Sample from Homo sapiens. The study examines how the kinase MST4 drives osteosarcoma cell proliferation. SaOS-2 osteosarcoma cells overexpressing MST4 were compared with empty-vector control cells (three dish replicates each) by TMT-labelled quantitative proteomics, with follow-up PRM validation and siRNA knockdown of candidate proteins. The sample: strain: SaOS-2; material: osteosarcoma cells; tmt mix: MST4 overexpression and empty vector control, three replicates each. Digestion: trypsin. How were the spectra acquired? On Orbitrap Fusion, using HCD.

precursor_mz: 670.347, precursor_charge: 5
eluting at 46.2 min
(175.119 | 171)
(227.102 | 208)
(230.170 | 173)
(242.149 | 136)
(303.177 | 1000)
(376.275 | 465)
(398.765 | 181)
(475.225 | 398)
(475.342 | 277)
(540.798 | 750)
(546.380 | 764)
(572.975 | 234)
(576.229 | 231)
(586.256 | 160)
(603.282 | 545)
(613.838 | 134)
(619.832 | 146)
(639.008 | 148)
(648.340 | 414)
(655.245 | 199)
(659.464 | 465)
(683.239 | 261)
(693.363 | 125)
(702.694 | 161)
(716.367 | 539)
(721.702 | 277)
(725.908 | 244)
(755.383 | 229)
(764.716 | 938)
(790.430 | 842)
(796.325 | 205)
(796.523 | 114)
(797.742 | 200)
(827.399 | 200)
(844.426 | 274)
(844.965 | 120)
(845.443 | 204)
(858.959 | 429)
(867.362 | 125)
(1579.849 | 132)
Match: [+229.1629]-K[+229.1629]FAC[+57.0215]N[+0.9840]GTVIEHPEYGEVIQLQGDQR (high, 98%)
Formula: C141[13C]8H233N37[15N]2O46S
Monoisotopic mass: 3346.7022 Da
Neutral mass: 3346.699 Da
Fragment annotation: 175.119 -> y1, 303.177 -> y2, 475.225 -> y4, 603.282 -> y5, 716.367 -> y6, 844.426 -> y7, 540.798 -> b5(2+), 619.832 -> b7(2+), 725.908 -> b9(2+), 1579.849 -> b10, 790.430 -> b10(2+), 858.959 -> b11(2+), 572.975 -> b11(3+), 648.340 -> b13(3+), 702.694 -> b14(3+), 721.702 -> b15(3+), 764.716 -> b16(3+), 797.742 -> b17(3+), 586.256 -> y5-NH3, 827.399 -> y7-NH3, 227.102 -> PE internal, 242.149 -> IQ internal, 576.229 -> PEYGE internal, 230.170 -> cleaved tag